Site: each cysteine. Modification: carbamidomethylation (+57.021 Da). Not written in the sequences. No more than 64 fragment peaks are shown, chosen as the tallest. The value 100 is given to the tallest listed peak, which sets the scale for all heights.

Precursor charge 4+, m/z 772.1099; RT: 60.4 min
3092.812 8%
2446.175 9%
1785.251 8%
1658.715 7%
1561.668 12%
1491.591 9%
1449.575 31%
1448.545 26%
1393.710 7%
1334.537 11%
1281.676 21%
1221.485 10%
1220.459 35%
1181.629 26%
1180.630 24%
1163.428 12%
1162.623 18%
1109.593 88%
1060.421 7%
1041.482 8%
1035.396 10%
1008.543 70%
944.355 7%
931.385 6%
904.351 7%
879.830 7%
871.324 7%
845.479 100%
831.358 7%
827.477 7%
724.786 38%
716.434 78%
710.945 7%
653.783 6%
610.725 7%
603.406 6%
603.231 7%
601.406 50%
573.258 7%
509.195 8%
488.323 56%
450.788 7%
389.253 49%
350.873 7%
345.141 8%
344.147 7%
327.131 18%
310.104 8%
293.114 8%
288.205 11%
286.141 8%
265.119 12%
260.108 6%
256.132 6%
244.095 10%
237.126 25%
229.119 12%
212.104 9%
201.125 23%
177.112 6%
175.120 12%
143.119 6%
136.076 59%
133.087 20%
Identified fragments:
Imm-Y: 136.076
y_1: 175.120
internal VT: 201.125
internal LD: 229.119
internal TY-CO: 237.126
internal DQ: 244.095
b_3: 260.108
internal TY: 265.119
internal GLD: 286.141
y_2: 288.205
internal YE: 293.114
internal DQT-H2O: 327.131
internal DID: 344.147
internal DQT: 345.141
y_3: 389.253
y_4: 488.323
y_5: 601.406
b_11++: 610.725
y_6: 716.434
b_13++: 724.786
y_7: 845.479
b_8: 871.324
y_8: 1008.543
y_9: 1109.593
y_10-H2O: 1162.623
b_10: 1163.428
y_10: 1180.630
y_10 isotope: 1181.629
b_11: 1220.459
y_11: 1281.676
b_14: 1561.668
Leading candidate: AGMEEDHTYEGLDIDQTATYEDIVTLR
ID confidence: secure
Formula: C131H201N33O51S
Explained intensity: 75%
Cleavages seen: 17 of 26
Protein match: B-cell antigen receptor complex-associated protein beta chain (CD79B, P40259)
Observed mass: 3084.410 Da
Order not fixed by the main ion series: A1-M3, E4-T8, Y9-E10, L12-D13, D15-Q16

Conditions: Species of origin: Homo sapiens. Protease for the digest: trypsin. Tandem mass spectra were obtained by HCD.